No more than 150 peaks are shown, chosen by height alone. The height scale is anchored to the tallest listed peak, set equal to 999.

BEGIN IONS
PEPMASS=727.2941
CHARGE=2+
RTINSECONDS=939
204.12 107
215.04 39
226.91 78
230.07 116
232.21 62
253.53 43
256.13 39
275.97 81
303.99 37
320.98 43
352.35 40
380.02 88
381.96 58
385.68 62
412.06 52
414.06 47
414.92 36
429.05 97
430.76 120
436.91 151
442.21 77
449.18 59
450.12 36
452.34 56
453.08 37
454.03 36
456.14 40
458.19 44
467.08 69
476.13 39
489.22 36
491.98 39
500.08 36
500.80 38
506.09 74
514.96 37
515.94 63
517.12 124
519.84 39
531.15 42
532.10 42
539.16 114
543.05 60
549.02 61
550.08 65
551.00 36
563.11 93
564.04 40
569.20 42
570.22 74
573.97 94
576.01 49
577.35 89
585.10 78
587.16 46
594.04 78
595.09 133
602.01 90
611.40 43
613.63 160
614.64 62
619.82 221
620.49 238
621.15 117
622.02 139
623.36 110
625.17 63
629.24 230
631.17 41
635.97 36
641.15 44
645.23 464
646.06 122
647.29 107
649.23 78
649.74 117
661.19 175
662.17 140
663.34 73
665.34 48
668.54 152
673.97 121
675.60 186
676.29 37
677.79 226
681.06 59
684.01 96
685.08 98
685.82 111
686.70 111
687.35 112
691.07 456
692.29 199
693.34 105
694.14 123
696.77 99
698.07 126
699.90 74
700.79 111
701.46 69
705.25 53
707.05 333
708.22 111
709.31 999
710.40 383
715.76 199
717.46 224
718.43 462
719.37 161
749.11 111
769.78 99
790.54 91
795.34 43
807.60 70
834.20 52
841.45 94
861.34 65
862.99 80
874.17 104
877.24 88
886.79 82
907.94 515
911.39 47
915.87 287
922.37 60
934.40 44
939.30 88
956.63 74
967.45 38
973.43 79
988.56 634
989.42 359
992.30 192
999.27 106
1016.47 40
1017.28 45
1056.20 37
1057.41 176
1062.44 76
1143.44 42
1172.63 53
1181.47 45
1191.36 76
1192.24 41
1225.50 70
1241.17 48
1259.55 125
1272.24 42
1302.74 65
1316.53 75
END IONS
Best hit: HGSDSETYDTEGR (confidence 0.90)
PTMs: none
Formula: C57H84N18O27
Calculated monoisotopic mass: 1452.5753 Da
Bonds covered: 7 of 12
Observed mass: 1452.574 Da
Order not fixed by the main ion series: S3-D4, S5-E6, T7-Y8, T10-E11, G12-R13
Explained peaks:
y2-NH3	215.04
y2	232.21
a5	456.14
y5	577.35
b6-H2O	595.09
precursor-H2O²⁺	718.43
y7	841.45
b8	877.24
b9	992.30
y9	1057.41
y11	1259.55
y12	1316.53

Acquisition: The peptides come from proteins digested with trypsin. Tandem mass spectra were obtained by CID. Fragments were measured at unit resolution, so match them within 0.5 m/z.